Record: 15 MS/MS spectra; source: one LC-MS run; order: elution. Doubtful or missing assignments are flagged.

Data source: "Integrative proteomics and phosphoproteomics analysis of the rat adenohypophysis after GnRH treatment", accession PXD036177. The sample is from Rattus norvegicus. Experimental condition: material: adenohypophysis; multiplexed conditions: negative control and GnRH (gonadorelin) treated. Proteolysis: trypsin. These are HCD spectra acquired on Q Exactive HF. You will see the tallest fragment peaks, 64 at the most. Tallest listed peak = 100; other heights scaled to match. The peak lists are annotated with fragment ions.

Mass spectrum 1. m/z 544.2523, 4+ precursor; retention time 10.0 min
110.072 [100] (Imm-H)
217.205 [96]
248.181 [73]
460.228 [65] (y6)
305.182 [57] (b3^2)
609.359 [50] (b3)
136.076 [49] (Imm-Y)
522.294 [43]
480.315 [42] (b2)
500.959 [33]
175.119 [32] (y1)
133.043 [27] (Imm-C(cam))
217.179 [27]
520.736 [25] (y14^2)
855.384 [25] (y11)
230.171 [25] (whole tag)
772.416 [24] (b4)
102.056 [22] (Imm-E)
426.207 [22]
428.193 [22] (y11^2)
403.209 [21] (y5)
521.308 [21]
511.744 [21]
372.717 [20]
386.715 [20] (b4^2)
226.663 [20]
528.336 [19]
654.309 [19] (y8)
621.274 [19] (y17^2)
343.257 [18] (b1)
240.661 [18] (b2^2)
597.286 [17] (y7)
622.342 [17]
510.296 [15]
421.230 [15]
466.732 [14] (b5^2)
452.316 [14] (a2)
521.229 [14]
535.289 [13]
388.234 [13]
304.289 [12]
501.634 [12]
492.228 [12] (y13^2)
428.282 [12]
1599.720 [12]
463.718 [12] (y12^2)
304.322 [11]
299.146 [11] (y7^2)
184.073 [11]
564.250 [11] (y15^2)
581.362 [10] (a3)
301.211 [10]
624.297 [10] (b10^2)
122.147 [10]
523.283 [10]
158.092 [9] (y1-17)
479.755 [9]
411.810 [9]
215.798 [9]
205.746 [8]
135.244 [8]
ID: (+229.16)-LHEYC(+57.02)GGSGGAGGSGHGGGGGR as its M+1 isotope (99%)
PTMs: a TMT 6/10/11-plex tag on the N-terminus and carbamidomethylation on C5
Protein's organism: Rattus norvegicus
Precursor neutral mass: 2172.980 Da (M+1 peak)

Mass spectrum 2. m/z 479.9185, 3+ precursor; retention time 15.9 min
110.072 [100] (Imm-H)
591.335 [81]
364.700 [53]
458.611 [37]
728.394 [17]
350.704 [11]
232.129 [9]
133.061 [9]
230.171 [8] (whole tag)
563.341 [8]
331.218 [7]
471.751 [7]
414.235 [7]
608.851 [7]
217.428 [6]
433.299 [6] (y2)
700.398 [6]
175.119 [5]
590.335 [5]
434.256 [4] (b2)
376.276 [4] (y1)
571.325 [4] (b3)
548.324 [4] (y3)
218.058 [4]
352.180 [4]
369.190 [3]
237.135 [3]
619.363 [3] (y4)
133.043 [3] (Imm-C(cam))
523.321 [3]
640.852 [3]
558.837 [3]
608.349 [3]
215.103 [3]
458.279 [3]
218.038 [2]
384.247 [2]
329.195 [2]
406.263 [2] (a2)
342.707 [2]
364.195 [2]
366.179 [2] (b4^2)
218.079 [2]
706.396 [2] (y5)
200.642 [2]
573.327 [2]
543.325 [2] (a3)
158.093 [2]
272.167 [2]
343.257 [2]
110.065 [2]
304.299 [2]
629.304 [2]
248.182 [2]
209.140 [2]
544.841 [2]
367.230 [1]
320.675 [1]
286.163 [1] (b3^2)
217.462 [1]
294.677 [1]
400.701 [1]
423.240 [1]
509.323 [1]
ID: (+229.16)-GFHC(+57.02)SADGK(+229.16) as its M+1 isotope (80%)
Precursor neutral mass: 1436.734 Da (M+1 peak)

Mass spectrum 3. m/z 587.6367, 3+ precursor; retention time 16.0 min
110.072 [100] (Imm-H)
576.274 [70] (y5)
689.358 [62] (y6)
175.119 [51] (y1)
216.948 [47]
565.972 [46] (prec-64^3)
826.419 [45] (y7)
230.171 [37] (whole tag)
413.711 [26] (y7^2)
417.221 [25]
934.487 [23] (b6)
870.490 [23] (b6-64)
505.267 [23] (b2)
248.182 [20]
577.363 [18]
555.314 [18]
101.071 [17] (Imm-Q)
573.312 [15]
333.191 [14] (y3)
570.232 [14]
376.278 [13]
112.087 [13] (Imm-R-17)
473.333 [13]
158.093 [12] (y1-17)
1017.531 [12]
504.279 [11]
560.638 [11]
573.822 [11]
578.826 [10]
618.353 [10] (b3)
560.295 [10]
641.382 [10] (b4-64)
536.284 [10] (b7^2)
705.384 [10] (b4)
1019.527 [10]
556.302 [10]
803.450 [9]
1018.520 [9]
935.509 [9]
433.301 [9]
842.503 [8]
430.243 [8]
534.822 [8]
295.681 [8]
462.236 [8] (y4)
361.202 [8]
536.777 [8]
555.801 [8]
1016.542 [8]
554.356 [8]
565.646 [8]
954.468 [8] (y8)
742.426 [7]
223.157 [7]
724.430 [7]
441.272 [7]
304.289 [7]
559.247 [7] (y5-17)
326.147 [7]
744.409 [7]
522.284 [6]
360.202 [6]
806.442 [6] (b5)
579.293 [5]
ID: (+229.16)-M(+15.99)QLSTQHLNEASR as its M+1 isotope (99%)
PTMs: a TMT 6/10/11-plex tag on the N-terminus and oxidation on M1
Protein's organism: Rattus norvegicus
Precursor neutral mass: 1759.888 Da (M+1 peak)

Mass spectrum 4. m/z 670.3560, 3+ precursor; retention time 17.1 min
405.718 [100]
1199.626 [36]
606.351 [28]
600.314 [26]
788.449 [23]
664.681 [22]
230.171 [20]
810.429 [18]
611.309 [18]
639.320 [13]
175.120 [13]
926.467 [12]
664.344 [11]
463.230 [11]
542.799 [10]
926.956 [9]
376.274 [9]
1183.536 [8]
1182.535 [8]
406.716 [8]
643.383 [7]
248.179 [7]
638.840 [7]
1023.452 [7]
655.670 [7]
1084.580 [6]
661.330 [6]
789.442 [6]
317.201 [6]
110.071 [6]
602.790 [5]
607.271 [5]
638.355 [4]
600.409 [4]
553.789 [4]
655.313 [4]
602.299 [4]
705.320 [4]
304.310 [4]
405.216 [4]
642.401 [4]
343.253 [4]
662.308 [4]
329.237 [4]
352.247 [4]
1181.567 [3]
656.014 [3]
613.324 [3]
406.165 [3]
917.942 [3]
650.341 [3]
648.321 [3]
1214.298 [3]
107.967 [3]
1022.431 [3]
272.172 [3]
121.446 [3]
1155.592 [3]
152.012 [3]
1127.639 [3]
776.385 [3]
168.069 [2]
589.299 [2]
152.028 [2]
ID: unidentified
Precursor neutral mass: 2008.046 Da

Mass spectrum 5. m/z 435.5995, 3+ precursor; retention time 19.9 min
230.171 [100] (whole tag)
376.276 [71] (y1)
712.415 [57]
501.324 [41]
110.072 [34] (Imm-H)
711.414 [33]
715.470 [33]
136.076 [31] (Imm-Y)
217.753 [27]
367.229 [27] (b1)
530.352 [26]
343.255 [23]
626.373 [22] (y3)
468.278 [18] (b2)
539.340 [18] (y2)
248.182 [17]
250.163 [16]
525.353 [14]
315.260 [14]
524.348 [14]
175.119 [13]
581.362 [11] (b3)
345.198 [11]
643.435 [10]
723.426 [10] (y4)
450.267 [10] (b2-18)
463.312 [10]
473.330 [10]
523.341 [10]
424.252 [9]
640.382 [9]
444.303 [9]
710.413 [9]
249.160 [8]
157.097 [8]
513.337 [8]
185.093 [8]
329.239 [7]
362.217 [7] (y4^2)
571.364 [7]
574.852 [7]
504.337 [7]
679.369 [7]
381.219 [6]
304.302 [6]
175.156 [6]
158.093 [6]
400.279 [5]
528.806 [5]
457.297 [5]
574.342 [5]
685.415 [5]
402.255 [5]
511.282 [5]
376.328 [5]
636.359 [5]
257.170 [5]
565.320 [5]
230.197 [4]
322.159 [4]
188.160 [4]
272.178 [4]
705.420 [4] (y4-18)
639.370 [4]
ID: (+229.16)-HTLPSYK(+229.16) as its M+1 isotope (99%)
PTMs: a TMT 6/10/11-plex tag on the N-terminus and a TMT 6/10/11-plex tag on K7
Protein's organism: Rattus norvegicus
Precursor neutral mass: 1303.777 Da (M+1 peak)

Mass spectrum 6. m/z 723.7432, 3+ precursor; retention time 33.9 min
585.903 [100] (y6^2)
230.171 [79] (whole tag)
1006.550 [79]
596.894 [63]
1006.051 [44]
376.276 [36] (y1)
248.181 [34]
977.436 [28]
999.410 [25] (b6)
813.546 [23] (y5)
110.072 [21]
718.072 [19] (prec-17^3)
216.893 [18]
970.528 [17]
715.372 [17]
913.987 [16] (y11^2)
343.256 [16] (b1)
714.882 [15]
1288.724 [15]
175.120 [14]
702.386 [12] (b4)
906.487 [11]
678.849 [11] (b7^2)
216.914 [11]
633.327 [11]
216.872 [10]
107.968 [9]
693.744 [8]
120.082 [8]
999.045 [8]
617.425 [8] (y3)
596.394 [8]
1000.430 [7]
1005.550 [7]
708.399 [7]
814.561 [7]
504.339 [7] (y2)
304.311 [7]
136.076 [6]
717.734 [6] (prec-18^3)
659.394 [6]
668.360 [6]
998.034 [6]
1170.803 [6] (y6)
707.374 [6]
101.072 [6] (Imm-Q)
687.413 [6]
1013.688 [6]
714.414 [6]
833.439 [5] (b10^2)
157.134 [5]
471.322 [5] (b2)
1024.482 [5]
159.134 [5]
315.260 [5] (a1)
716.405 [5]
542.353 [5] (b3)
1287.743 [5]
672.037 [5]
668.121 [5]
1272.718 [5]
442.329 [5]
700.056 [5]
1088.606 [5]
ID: (+229.16)-LQAC(+57.02)C(+57.02)DK(+229.16)PVLQK(+229.16) and a sodium ion in place of a proton (+21.982 Da), position not fixed by the fragments (90%)
Protein's organism: Rattus norvegicus
Precursor neutral mass: 2168.208 Da

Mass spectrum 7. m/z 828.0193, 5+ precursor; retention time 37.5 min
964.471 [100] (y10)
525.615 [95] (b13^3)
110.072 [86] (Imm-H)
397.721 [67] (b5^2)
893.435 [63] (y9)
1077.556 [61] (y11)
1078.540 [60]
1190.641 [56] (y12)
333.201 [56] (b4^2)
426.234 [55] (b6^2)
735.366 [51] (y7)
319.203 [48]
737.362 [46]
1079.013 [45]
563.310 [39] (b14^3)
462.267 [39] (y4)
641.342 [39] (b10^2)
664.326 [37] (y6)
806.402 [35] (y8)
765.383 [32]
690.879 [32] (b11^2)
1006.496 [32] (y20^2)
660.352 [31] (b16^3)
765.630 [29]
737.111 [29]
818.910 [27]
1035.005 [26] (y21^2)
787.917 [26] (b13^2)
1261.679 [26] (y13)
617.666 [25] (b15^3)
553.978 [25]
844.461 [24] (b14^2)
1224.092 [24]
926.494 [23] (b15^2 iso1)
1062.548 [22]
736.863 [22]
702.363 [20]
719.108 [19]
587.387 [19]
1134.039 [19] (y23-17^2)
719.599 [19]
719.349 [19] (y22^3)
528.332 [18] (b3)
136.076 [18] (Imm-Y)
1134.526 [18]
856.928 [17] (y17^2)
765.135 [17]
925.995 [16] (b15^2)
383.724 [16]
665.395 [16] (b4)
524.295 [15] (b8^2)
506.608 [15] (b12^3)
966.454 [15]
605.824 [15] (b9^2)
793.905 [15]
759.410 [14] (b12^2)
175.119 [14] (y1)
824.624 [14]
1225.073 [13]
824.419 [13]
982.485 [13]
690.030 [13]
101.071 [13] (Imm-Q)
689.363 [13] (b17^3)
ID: (+229.16)-LQGHEGPVYAVHGIYQSGPSDGEQHALIASAASDSTVR as its M+2 isotope (98%)
PTMs: a TMT 6/10/11-plex tag on the N-terminus
Protein's organism: Rattus norvegicus
Precursor neutral mass: 4135.060 Da (M+2 peak)

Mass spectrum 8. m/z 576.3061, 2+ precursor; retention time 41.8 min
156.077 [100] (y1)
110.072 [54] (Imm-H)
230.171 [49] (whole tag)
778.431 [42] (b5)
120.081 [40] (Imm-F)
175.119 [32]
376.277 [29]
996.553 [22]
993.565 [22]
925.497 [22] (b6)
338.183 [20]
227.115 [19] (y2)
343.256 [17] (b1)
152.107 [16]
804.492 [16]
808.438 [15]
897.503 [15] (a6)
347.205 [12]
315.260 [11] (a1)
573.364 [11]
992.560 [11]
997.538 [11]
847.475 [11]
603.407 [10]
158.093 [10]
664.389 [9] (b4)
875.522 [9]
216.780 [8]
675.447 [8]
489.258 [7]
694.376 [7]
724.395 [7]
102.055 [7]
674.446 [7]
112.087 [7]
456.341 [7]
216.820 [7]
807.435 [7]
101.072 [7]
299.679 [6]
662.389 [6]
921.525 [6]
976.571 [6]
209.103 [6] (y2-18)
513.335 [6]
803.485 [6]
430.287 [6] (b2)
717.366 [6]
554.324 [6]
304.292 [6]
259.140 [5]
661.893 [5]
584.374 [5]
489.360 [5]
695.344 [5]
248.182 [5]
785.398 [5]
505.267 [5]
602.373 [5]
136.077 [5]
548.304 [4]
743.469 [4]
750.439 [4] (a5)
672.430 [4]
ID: (+229.16)-LSFSNFAH (99%)
PTMs: a TMT 6/10/11-plex tag on the N-terminus
Mass error: +0.2 ppm
Protein's organism: Rattus norvegicus
Precursor neutral mass: 1150.598 Da
Peptide ends: one end was not made by the enzyme

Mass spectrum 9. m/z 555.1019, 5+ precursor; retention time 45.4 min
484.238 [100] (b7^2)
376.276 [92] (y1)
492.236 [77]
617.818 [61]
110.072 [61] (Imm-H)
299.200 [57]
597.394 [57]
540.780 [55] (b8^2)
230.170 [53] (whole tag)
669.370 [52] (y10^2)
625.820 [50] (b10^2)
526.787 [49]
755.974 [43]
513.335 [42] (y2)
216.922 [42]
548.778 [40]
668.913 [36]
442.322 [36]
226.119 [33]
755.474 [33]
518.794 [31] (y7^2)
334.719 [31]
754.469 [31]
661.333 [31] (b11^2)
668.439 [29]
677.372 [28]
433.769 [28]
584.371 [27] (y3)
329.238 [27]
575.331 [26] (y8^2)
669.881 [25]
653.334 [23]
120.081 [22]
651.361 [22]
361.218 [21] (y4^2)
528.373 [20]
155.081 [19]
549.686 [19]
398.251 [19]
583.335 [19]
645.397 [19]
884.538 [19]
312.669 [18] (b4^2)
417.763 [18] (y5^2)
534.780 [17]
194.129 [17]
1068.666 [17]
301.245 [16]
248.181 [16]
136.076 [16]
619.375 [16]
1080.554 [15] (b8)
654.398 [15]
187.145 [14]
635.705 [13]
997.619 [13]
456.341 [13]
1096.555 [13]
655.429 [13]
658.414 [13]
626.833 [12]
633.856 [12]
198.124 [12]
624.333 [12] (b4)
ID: (+229.16)-AADHVEDLP(+15.99)GALSTLSDLHAHK(+229.16) (35%)
Precursor neutral mass: 2770.473 Da

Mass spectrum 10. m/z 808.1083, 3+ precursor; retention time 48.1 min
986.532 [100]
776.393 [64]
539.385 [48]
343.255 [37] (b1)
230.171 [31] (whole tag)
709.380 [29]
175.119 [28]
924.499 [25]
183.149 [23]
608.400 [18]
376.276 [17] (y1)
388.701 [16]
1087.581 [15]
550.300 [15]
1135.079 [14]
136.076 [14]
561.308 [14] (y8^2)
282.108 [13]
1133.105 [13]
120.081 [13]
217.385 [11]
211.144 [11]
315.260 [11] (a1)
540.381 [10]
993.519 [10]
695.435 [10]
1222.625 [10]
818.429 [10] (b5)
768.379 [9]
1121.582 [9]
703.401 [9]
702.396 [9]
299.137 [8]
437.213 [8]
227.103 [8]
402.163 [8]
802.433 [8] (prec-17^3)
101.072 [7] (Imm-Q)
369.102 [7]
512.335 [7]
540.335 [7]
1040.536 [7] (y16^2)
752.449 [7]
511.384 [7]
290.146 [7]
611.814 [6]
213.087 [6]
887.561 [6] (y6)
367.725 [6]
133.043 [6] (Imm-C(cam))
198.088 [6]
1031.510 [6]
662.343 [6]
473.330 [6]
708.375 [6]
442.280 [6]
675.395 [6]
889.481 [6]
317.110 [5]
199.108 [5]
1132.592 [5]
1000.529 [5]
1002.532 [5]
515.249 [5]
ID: (+229.16)-IC(+57.02)SEVLQLEPDNVNALK(+229.16) with a sodium ion in place of a proton (+21.982 Da) (unlocalised) (25%)
Precursor neutral mass: 2421.303 Da

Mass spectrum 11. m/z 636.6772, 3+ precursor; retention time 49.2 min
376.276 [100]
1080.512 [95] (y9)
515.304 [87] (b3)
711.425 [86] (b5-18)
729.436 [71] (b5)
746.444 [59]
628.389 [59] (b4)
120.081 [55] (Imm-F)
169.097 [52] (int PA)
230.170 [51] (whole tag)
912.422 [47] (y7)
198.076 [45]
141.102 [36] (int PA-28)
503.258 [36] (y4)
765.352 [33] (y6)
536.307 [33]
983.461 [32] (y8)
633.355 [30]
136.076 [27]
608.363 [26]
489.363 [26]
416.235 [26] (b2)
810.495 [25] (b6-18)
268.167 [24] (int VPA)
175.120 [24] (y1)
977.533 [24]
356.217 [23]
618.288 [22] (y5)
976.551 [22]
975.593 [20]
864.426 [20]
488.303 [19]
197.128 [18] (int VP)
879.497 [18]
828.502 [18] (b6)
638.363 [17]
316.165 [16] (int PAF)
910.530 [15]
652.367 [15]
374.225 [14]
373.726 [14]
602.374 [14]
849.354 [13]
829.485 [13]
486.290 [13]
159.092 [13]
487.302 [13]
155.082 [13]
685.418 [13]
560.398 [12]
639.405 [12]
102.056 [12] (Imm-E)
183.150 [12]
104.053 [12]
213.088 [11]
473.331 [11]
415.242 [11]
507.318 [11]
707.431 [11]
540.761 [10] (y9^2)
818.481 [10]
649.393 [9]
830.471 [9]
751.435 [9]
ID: (+229.16)-DAVITVPAFFN(+0.98)QAER (98%)
PTMs: a TMT 6/10/11-plex tag on the N-terminus and deamidation on N11
Mass error: +5.6 ppm
Protein's organism: Rattus norvegicus
Precursor neutral mass: 1907.010 Da

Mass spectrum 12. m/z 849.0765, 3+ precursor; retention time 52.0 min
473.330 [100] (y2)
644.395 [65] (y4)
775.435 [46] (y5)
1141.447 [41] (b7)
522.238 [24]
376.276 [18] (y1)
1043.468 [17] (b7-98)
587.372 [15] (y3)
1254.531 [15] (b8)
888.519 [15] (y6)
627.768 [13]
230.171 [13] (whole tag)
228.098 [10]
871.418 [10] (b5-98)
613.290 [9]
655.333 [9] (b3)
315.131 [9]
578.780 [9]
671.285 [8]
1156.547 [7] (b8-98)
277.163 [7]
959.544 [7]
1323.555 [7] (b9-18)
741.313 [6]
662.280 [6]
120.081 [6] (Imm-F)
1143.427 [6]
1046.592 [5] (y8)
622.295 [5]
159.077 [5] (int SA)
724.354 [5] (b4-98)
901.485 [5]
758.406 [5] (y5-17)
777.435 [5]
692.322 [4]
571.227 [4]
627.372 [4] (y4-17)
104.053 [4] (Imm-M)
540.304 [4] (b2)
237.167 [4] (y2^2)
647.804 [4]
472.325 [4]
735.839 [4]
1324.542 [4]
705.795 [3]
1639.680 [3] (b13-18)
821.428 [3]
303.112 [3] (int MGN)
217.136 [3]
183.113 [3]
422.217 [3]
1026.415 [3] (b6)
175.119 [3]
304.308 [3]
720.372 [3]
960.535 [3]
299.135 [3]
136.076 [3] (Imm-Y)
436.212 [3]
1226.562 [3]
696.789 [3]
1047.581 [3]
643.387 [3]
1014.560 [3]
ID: (+229.16)-YFDS(+79.97)FGDLSSASAIMGNPK(+229.16) (98%)
PTMs: a TMT 6/10/11-plex tag on the N-terminus, phosphorylation on S4 and a TMT 6/10/11-plex tag on K19
Mass error: +2.5 ppm
Precursor neutral mass: 2544.208 Da

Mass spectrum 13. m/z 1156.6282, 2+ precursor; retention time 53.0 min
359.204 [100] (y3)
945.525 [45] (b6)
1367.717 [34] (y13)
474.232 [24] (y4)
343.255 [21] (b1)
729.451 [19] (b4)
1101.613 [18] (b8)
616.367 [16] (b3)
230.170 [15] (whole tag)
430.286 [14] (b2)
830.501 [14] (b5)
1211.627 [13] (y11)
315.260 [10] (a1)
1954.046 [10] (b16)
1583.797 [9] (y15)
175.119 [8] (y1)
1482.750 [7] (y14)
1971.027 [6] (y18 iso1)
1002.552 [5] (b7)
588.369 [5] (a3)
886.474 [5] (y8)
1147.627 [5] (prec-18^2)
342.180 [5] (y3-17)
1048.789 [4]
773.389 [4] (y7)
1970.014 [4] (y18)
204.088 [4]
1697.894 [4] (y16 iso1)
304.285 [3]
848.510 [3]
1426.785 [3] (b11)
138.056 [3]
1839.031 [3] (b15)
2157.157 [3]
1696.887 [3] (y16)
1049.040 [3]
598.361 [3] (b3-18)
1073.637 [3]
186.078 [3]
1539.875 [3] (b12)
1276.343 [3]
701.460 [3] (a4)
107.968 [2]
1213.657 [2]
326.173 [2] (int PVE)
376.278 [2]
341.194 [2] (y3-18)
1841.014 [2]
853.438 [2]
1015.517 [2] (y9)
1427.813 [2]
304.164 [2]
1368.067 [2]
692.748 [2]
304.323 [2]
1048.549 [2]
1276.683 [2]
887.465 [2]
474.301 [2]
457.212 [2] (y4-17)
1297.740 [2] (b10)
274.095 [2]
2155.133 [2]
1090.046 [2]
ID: (+229.16)-ISWLTN(+0.98)GVPVEIALDDPSR (99%)
PTMs: a TMT 6/10/11-plex tag on the N-terminus and deamidation on N6
Mass error: +6.7 ppm
Precursor neutral mass: 2311.242 Da

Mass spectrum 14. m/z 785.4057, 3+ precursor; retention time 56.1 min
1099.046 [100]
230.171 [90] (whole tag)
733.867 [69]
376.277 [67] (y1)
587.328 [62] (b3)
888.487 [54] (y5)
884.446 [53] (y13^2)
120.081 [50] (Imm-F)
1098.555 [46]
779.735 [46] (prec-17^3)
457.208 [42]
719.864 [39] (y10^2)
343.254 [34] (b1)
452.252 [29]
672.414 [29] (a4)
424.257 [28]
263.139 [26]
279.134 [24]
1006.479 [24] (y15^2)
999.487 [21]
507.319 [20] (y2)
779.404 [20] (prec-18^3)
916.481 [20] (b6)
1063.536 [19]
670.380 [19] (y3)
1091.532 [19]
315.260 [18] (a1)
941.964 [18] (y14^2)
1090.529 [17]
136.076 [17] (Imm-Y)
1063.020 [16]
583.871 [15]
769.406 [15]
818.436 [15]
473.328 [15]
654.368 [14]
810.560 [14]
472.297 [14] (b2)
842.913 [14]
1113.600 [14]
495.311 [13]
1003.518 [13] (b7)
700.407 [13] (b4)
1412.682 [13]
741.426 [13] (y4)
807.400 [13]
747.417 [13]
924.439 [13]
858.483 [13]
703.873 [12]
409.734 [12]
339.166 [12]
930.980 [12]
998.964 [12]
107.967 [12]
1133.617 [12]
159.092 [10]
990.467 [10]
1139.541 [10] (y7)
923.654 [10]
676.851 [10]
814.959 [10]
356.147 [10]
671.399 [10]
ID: (+229.16)-LEDLSESIVNDFAYMK(+229.16) plus a sodium ion in place of a proton (+21.982 Da), site not determined (90%)
Protein's organism: Rattus norvegicus
Precursor neutral mass: 2353.195 Da

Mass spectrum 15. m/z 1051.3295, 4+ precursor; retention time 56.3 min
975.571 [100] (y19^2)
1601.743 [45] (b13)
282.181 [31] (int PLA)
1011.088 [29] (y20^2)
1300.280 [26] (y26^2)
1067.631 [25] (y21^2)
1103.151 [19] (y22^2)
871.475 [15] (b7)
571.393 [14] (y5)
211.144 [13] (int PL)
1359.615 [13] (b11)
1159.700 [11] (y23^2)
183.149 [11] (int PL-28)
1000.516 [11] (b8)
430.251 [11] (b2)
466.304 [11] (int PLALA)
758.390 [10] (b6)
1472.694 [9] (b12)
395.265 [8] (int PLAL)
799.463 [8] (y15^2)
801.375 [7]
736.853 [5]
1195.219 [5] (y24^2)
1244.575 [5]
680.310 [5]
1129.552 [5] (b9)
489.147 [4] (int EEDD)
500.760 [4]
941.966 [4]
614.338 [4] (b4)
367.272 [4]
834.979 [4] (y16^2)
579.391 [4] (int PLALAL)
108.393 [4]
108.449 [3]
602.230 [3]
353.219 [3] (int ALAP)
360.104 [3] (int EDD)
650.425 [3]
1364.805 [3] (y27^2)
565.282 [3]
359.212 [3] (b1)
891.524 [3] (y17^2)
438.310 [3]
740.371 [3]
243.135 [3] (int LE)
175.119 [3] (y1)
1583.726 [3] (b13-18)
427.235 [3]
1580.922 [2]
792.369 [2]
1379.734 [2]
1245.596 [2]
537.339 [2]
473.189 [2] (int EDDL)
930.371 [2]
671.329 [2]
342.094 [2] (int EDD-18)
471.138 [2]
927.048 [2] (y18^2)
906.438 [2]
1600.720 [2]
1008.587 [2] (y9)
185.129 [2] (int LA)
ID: (+229.16)-EAPSGSLEEDDLEPLALALAPALAPAPAPRPPQDLIGLR as its M+2 isotope (99%)
PTMs: a TMT 6/10/11-plex tag on the N-terminus
Protein's organism: Rattus norvegicus
Precursor neutral mass: 4201.289 Da (M+2 peak)